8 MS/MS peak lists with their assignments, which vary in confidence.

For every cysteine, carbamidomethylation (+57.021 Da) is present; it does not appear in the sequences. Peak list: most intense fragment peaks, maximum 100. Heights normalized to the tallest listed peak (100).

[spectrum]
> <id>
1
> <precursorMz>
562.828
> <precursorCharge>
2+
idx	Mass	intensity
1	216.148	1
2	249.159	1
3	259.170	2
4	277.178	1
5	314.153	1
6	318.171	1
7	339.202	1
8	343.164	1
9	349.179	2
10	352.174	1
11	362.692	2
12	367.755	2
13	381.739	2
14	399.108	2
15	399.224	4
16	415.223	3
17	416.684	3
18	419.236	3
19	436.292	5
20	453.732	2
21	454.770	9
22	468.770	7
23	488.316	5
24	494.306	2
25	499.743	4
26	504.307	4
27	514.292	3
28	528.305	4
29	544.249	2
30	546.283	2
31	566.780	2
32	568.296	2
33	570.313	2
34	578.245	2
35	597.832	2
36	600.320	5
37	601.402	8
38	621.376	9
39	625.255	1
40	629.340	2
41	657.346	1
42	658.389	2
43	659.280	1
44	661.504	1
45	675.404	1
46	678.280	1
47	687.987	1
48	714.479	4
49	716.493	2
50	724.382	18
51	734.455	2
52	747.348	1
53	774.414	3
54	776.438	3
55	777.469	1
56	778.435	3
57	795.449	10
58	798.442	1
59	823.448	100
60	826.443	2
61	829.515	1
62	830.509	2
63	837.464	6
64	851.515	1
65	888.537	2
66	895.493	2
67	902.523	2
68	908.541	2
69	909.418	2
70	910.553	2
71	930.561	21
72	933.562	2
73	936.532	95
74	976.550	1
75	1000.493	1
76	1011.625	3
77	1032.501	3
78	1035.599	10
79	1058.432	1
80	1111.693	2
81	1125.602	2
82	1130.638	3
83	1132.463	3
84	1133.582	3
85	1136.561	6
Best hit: no confident match

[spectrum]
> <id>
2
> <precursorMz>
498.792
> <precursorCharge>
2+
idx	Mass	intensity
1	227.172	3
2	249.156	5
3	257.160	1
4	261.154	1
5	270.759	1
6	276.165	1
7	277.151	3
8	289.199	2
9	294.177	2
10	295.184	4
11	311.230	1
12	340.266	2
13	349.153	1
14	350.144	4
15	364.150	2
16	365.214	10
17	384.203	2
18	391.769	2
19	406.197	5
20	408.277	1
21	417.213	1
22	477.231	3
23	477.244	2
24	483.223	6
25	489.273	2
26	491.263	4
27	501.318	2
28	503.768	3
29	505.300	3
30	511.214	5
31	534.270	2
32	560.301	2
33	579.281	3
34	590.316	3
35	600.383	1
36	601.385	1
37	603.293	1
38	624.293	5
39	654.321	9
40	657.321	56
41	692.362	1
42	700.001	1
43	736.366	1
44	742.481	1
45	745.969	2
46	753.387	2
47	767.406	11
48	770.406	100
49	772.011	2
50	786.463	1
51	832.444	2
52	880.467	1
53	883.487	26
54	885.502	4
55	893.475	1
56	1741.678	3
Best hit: unknown

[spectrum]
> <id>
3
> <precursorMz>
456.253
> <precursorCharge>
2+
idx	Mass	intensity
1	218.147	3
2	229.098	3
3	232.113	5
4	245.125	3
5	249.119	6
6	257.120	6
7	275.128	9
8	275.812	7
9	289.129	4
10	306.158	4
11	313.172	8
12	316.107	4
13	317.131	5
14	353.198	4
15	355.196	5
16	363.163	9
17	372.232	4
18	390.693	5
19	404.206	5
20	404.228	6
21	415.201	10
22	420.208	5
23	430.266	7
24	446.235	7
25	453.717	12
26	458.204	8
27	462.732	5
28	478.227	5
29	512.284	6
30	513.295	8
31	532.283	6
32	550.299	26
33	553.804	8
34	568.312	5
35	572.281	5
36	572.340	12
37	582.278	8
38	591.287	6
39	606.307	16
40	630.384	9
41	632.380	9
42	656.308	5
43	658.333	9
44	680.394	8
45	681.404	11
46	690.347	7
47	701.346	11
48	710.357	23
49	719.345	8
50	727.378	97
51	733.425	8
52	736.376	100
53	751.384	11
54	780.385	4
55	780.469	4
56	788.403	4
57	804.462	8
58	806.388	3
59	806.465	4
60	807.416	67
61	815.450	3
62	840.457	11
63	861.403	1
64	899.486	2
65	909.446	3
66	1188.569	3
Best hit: AINTFFAK
Estimated confidence: toss-up
Fragment assignments: 218.147 (y2 +AK), 512.284 (y4 +FF), 727.378 (y6 +NT), 840.457 (y7 +I), 710.357 (y6-NH3)

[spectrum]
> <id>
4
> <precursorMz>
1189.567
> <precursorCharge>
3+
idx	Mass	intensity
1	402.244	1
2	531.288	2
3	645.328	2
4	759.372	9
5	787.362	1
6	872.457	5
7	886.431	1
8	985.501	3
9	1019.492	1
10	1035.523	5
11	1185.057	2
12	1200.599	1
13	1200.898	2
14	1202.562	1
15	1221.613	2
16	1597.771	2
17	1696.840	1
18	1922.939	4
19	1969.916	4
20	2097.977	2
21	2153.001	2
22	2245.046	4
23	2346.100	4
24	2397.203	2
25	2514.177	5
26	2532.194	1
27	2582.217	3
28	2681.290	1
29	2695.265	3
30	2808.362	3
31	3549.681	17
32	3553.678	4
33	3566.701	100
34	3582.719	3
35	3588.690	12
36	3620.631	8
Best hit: TPEVTCVVVDVSQDDPEVQFTWYINNEQVR
Estimated confidence: near certain
Chemical formula: C156H236N40O54S; Intensity explained: 77%; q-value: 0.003; Order taken from the database: T1-V7, D10-Q13, P16-E17, Q28-R30
Fragment assignments: 402.244 (y3 +QVR), 531.288 (y4 +E), 645.328 (y5 +N), 759.372 (y6 +N), 872.457 (y7 +I), 1035.523 (y8 +Y), 1221.613 (y9 +W), 1597.771 (y12 +QFT), 1696.840 (y13 +V), 1922.939 (y15 +PE), 1019.492 (y16++ +D), 2153.001 (y17 +D), 2582.217 (y21), 2681.290 (y22 +V), 787.362 (b7), 886.431 (b8 +V), 985.501 (b9 +V), 1969.916 (b18), 2097.977 (b19 +Q), 2245.046 (b20 +F), 2346.100 (b21 +T), 2532.194 (b22 +W), 2695.265 (b23 +Y), 2808.362 (b24 +I), 2514.177 (b22-H2O), 3566.701 (parent)

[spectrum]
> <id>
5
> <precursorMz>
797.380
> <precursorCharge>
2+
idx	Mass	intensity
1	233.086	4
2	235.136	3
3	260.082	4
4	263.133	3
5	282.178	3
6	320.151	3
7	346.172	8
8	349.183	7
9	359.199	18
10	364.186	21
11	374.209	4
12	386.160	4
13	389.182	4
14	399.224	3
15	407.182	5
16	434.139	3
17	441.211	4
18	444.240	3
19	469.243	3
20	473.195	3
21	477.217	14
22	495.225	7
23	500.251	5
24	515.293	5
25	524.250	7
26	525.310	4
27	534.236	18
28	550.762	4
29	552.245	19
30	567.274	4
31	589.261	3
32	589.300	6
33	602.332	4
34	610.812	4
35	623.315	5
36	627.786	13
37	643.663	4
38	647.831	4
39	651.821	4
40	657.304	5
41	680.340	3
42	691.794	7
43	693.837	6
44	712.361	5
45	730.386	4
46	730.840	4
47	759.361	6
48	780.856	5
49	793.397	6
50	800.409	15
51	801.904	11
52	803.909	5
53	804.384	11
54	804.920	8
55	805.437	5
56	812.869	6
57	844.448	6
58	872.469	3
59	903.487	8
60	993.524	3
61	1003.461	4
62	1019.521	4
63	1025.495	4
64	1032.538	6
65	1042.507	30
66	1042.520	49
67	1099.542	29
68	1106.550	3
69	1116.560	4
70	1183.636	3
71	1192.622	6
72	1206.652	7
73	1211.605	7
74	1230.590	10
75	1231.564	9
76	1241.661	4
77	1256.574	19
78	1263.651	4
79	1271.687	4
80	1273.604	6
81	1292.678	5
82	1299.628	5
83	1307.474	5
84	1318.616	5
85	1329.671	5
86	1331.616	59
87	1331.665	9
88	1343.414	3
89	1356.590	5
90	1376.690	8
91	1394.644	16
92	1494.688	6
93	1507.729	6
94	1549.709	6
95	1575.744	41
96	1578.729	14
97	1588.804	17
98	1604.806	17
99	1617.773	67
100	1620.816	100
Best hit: unidentified

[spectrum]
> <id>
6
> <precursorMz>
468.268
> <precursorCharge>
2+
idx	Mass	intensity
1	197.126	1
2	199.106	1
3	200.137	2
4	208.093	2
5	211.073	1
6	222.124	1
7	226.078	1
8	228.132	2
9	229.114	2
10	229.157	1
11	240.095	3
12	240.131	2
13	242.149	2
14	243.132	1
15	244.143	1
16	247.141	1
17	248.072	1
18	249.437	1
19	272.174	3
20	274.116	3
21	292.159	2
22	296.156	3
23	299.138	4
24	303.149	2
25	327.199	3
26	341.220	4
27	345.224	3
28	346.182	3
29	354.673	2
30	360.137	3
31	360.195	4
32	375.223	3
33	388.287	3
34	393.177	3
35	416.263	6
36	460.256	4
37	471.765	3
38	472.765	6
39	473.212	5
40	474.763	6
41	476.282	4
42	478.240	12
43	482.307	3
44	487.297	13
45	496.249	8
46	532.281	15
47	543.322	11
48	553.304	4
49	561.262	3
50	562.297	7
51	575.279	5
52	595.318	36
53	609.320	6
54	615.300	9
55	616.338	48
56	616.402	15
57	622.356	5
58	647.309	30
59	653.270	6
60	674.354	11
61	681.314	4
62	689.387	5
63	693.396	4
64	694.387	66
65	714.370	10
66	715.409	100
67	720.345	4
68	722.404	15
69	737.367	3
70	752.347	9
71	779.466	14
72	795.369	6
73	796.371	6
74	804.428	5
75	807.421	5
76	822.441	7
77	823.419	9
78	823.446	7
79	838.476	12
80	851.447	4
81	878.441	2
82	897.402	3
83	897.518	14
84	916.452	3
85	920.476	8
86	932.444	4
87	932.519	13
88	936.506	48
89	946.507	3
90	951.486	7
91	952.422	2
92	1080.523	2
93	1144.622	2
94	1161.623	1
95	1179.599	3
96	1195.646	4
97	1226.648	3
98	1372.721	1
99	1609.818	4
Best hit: IQVVGTYR
Estimated confidence: toss-up
Fragment assignments: 496.249 (y4), 595.318 (y5 +V), 694.387 (y6 +V), 822.441 (y7 +Q), 242.149 (b2 +IQ), 341.220 (b3 +V), 478.240 (y4-H2O), 804.428 (y7-H2O)

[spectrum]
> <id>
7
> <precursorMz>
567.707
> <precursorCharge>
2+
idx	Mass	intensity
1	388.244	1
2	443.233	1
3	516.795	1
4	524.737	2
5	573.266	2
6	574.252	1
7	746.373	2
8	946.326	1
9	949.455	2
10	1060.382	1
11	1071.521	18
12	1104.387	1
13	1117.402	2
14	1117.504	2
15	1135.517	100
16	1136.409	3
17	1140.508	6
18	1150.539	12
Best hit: no reliable match

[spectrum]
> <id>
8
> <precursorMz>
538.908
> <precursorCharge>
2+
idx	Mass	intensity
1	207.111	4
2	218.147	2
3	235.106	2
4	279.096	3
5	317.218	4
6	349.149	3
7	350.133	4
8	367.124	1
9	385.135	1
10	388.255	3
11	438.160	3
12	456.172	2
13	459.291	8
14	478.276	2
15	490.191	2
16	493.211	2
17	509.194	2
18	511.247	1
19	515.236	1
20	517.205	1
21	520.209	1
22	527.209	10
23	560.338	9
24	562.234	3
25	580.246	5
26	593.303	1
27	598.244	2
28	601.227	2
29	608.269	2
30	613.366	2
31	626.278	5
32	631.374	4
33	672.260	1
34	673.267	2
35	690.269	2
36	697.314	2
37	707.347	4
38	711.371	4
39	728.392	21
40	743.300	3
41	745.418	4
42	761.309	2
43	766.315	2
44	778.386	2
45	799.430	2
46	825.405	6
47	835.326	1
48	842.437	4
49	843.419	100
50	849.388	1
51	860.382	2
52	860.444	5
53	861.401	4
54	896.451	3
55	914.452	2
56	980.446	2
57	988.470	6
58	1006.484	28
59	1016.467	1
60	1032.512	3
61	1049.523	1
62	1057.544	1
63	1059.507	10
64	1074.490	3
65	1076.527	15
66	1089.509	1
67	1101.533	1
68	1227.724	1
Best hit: not identified

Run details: The sample was taken from Mus musculus. Proteins lysed in SDS/urea, reduced with TCEP, alkylated with iodoacetamide, digested on S-Trap micro columns with trypsin/Lys-C, desalted on C18 SPE; LC-MS/MS on timsTOF Pro 2; replicate 1 in one batch, replicates 2-3 in a second batch. Proteolysis: trypsin. Data acquired on timsTOF Pro 2. Note that fragments of known charge are reported as if singly charged.